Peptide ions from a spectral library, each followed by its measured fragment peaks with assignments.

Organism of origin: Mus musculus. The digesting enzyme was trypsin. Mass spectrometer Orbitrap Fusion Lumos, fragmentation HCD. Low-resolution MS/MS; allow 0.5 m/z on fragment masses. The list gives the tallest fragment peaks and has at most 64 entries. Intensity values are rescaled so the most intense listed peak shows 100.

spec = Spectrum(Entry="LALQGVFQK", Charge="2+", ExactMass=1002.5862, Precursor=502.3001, mz_array=[972.7, 970.6, 969.5, 921.5, 920.6, 905.7, 892.6, 891.5, 890.5, 820.6, 819.5, 813.4, 789.3, 722.8, 717.5, 714.5, 707.3, 706.5, 692.6, 689.3, 677.3, 637.0, 628.0, 602.3, 586.3, 585.3, 579.3, 578.3, 498.0, 488.2, 424.4, 422.2, 415.0, 410.3, 395.9, 395.2, 384.3, 359.2, 346.9, 341.1, 298.8, 298.1, 293.2, 281.1, 276.3, 242.2, 187.2, 185.1, 157.1, 147.1, 136.1, 129.1], intensity_array=[4, 4, 5, 9, 15, 5, 11, 20, 29, 38, 67, 10, 10, 8, 11, 10, 26, 47, 29, 50, 31, 35, 23, 23, 35, 68, 33, 89, 44, 41, 48, 32, 46, 47, 22, 30, 19, 28, 84, 21, 65, 82, 44, 27, 20, 39, 36, 100, 85, 31, 33, 51], label=["", "", "", "", "", "", "", "y8 isotope", "y8", "y7 isotope", "y7", "", "", "", "", "", "y6 isotope", "y6", "", "", "", "", "", "", "", "", "y5 isotope", "y5", "", "", "", "y3", "", "y7(2+)", "", "", "", "", "", "", "", "b3", "", "", "", "", "", "b2", "a2", "y1", "", "y1-H2O"])
Est. probability: 99%

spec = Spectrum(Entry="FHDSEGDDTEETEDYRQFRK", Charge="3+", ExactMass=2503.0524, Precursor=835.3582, mz_array=[1242.3, 1236.0, 1218.4, 1179.3, 1112.0, 1111.3, 1110.6, 1103.2, 1101.7, 1054.1, 1053.2, 1047.6, 1046.5, 1009.6, 1004.1, 995.0, 945.9, 944.9, 936.3, 916.7, 903.5, 829.6, 824.5, 802.6, 801.6, 797.7, 793.4, 792.7, 786.7, 781.1, 722.4, 684.4, 681.9, 675.2, 672.2, 619.3, 616.2, 577.5, 557.2, 546.1, 544.3, 528.2, 527.1, 498.9, 449.5, 428.1, 427.2, 401.2, 400.1, 385.3, 376.0, 358.0, 357.0, 356.1, 355.0, 286.2, 285.2, 268.2, 257.2, 253.2, 221.1, 169.2, 166.0, 129.1], intensity_array=[2, 2, 3, 3, 21, 42, 100, 3, 4, 14, 23, 6, 14, 13, 9, 4, 4, 16, 6, 4, 4, 26, 30, 8, 11, 7, 14, 24, 72, 12, 5, 8, 3, 5, 3, 4, 3, 3, 3, 2, 9, 2, 4, 3, 23, 4, 4, 4, 11, 6, 3, 3, 8, 10, 8, 9, 51, 11, 11, 9, 5, 2, 6, 2], label=["", "", "", "", "", "", "y18(2+)", "", "", "", "y17(2+)", "", "", "y16(2+)", "b9", "", "", "y15(2+)", "", "y14(2+)", "", "prec-H2O(3+)", "", "", "y12(2+)", "", "", "y12-H2O(2+) or y12-NH3(2+)", "y19(3+) or b19(3+)", "", "", "", "", "", "", "", "b5", "", "", "", "", "", "", "", "y6(2+)", "", "", "b3 isotope", "b3", "", "", "", "", "", "", "", "b2 or y2-H2O", "", "a2", "", "", "", "", ""])
Est. probability: 99%

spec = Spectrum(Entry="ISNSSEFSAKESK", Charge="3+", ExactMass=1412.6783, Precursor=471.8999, mz_array=[1101.5, 1100.5, 1099.5, 1068.5, 1067.4, 1014.5, 1013.4, 1012.5, 981.4, 980.4, 927.3, 926.4, 925.4, 907.4, 867.3, 866.3, 830.4, 829.4, 798.3, 797.4, 796.4, 779.3, 759.3, 758.4, 651.8, 650.9, 649.3, 642.8, 642.0, 607.4, 598.5, 551.4, 550.4, 541.4, 507.3, 506.6, 469.3, 467.2, 466.3, 463.5, 398.9, 363.2, 359.1, 358.2, 345.1, 341.1, 289.1, 271.1, 234.1, 218.1, 202.1, 201.2, 185.1, 174.1, 173.1, 157.1, 147.1, 129.1], intensity_array=[2, 7, 11, 3, 5, 3, 8, 15, 1, 2, 2, 7, 10, 2, 1, 2, 1, 2, 2, 10, 18, 3, 2, 3, 17, 100, 17, 10, 27, 39, 13, 8, 25, 7, 7, 9, 10, 13, 16, 10, 7, 5, 2, 2, 3, 3, 5, 5, 18, 5, 24, 17, 6, 8, 21, 7, 8, 13], label=["", "y10 isotope", "y10", "", "", "", "y9 isotope", "y9", "", "", "", "y8 isotope", "y8", "y8-H2O", "", "", "", "", "", "y7 isotope", "y7", "", "", "", "", "y12(2+)", "y6", "", "y12-H2O(2+)", "y11(2+)", "", "", "y10(2+)", "y10-H2O(2+)", "", "y9(2+)", "", "", "prec-H2O(3+)", "y8(2+)", "y7(2+)", "y3", "", "", "y3-H2O", "", "", "", "y2", "", "", "b2", "", "", "a2", "", "y1", "y1-H2O"])
Est. probability: 99%

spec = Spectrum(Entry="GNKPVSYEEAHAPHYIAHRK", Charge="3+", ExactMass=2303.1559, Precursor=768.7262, mz_array=[1431.0, 1390.2, 1300.9, 1284.0, 1229.6, 1218.5, 1183.5, 1137.7, 1132.8, 1093.8, 1067.4, 1021.6, 1004.8, 1004.1, 1003.3, 994.7, 954.8, 940.2, 939.1, 907.3, 905.2, 896.4, 864.3, 862.0, 861.4, 832.5, 816.7, 763.4, 726.3, 712.2, 669.0, 666.8, 655.4, 651.0, 645.5, 607.2, 598.9, 532.6, 525.6, 521.5, 511.4, 504.0, 496.3, 493.4, 492.1, 480.6, 434.2, 423.4, 397.2, 382.0, 325.4, 300.1, 284.2, 283.2, 282.2, 265.1, 226.2, 208.0, 175.2, 169.0, 139.1, 136.1, 130.2, 129.1], intensity_array=[2, 1, 2, 4, 2, 1, 1, 1, 1, 3, 3, 9, 4, 17, 100, 5, 10, 3, 8, 2, 12, 2, 2, 2, 2, 2, 3, 13, 9, 16, 6, 4, 8, 4, 4, 4, 2, 3, 3, 2, 14, 2, 3, 2, 2, 2, 2, 4, 1, 1, 1, 2, 4, 11, 4, 4, 3, 2, 2, 1, 2, 1, 1, 32], label=["", "", "", "", "y10", "", "", "", "", "", "y18(2+)", "y8", "", "", "y17(2+)", "", "y16(2+)", "", "", "", "y15(2+)", "", "", "", "y14(2+)", "", "", "", "", "y18(3+)", "", "", "", "y11(2+)", "", "", "", "", "", "", "y4", "", "b5", "y4-H2O", "", "", "", "y3-NH3", "b4", "", "", "", "", "b3-NH3", "b3-H2O", "", "", "", "", "", "", "Imm-Y", "", "y1-H2O"])
Est. probability: 99%